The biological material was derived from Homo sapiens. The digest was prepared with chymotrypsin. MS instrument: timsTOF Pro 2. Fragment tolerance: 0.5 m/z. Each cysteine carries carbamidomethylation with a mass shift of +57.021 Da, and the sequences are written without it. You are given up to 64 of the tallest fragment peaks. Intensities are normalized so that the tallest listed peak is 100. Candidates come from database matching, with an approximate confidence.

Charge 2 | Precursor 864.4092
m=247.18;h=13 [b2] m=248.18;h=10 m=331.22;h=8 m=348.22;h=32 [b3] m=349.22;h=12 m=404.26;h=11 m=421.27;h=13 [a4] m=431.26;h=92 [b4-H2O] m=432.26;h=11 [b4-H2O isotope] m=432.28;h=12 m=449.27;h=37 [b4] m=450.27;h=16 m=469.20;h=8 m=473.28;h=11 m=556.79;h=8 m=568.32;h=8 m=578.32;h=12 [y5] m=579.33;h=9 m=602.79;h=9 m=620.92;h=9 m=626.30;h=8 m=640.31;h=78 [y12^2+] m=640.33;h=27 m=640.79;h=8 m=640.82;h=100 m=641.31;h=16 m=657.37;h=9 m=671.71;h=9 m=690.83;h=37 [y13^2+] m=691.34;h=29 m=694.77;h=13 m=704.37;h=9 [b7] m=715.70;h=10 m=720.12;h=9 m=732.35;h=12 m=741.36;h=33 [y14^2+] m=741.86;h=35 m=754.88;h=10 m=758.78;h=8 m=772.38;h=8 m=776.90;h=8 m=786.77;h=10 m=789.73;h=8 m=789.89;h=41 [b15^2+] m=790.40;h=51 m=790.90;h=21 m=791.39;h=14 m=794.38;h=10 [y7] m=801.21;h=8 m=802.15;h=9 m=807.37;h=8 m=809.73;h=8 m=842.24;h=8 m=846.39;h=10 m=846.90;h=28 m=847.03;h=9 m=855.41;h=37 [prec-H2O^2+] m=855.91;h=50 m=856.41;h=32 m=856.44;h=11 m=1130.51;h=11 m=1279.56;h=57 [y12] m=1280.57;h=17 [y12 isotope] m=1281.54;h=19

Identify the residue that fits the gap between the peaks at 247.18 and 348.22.
The gap equals 101.04 and corresponds to threonine (T), which has a residue mass of 101.05.

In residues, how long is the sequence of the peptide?
The peptide is 16 residues long.

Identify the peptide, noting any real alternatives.
FVTTPGTETSETQKAM
Estimated probability: 0.99